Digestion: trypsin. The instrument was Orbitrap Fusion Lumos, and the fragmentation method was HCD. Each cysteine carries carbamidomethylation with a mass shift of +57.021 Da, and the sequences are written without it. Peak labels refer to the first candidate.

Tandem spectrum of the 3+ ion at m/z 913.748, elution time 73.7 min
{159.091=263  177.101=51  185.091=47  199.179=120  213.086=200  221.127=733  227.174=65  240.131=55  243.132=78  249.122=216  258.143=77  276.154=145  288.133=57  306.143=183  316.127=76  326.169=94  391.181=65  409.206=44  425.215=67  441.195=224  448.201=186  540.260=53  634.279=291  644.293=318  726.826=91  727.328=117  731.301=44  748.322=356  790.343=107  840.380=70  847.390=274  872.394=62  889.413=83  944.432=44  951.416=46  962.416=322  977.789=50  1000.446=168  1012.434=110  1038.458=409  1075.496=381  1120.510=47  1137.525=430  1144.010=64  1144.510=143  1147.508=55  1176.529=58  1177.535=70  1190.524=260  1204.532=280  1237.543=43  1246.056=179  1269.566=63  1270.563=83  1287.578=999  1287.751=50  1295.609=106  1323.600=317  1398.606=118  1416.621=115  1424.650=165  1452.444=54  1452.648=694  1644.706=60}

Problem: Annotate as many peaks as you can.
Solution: 276.154 -> y2 | 391.181 -> y3 | 448.201 -> y4 | 634.279 -> y5 | 748.322 -> y6 | 847.390 -> y7 | 962.416 -> y8 | 1075.496 -> y9 | 1190.524 -> y10 | 1287.578 -> y11 | 644.293 -> y11++ | 1416.621 -> y12 | 1144.010 -> y20++ | 1246.056 -> y22++ | 249.122 -> b2 | 306.143 -> b3 | 1038.458 -> b10 | 1137.525 -> b11 | 1323.600 -> b12 | 1452.648 -> b13 | 726.826 -> b13++ | 889.413 -> b16++ | 258.143 -> y2-H2O | 731.301 -> y6-NH3 | 1269.566 -> y11-H2O | 1270.563 -> y11-NH3 | 1398.606 -> y12-H2O | 1237.543 -> y22-NH3++ | 288.133 -> b3-H2O | 221.127 -> a2 | 1295.609 -> a12 | 1424.650 -> a13 | 185.091 -> int(PD-CO) | 213.086 -> int(PD) | 316.127 -> int(WE) | 326.169 -> int(PDL) | 441.195 -> int(PDLD) | 540.260 -> int(PDLDV) | 159.091 -> Imm-W | 727.328 -> b13++ isotope | 1144.510 -> y20++ isotope

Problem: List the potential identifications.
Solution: TFGFGAGREDVWEPDLDVNWGDEK (prob. 99%)

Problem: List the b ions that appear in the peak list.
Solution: b2, b3, b10, b11, b12, b13 and b16.

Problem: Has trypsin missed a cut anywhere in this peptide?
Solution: Missed cleavages: 1; C-terminal to R8.

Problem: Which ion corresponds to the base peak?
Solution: You are looking at y11 at m/z 1287.578, which corresponds to the last 11 residues (PDLDVNWGDEK), charge 1+.